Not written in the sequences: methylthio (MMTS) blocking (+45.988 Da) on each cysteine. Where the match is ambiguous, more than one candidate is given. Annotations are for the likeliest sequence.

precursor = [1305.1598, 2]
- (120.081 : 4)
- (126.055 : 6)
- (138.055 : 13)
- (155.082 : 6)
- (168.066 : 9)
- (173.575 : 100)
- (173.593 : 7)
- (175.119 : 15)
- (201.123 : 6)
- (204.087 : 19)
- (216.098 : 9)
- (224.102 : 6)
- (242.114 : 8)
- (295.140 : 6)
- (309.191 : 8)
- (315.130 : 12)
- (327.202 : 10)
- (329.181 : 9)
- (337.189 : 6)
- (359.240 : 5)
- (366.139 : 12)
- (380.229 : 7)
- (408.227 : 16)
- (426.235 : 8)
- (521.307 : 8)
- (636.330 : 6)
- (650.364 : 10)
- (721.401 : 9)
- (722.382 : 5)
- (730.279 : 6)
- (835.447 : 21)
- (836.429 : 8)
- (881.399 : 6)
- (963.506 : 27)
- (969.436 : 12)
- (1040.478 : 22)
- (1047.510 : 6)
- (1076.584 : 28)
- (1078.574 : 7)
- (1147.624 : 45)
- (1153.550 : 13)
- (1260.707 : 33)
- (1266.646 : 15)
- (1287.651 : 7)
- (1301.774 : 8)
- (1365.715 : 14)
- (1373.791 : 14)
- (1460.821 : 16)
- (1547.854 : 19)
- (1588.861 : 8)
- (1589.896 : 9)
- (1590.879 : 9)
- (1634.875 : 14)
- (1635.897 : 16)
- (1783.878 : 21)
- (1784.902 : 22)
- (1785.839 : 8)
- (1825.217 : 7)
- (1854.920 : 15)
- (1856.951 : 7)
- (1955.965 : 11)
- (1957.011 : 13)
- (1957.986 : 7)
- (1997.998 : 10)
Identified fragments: y1 at 175.119 | y3 at 359.240 | y5 at 650.364 | y6 at 721.401 | y7 at 835.447 | y8 at 963.506 | y9 at 1076.584 | y10 at 1147.624 | y11 at 1260.707 | y12 at 1373.791 | y13 at 1460.821 | y14 at 1547.854 | y15 at 1634.875 | y16 at 1783.878 | y17 at 1854.920 | y18 at 1955.965 | b2 at 155.082 | b3 at 242.114 | b5 at 426.235 | b3-H2O at 224.102 | b4-H2O at 337.189 | b5-H2O at 408.227 | b6-H2O at 521.307 | b7-H2O at 636.330 | SI internal at 201.123
Likeliest peptide: GPSIALDTACSSSLLALQNAYQAIR
Est. probability: 99%
Not ruled out: n/a
Modifications: only the fixed ones
Chemical formula: C111H185N31O37S2
Theoretical neutral mass: 2608.2989 Da
Error: +2.4 ppm
Bond coverage: 19 of 24
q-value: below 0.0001
Protein match: Fatty acid synthase (Fasn, P19096)
Location: 152-176
Organism: Mus musculus
Order not shown by the fragments: G1-P2, I4-A5, L6-D7, Y21-Q22, A23-I24

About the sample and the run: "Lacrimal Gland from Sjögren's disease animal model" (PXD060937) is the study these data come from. Material from Mus musculus was analysed. Lacrimal glands lysed in 8 M urea buffer, sonicated; 200 µg protein digested with trypsin/Lys-C on S-Trap; nanoLC (C18, 120 min gradient) on Orbitrap Fusion, DDA top-20 HCD, label-free quantitation. Experimental condition: material: lacrimal gland; strain: BALB/c; health: healthy control; time: 38 weeks of age; extract: urea lysate, S-Trap tryptic digest. Digestion: trypsin. Measured on Orbitrap Fusion ETD (HCD).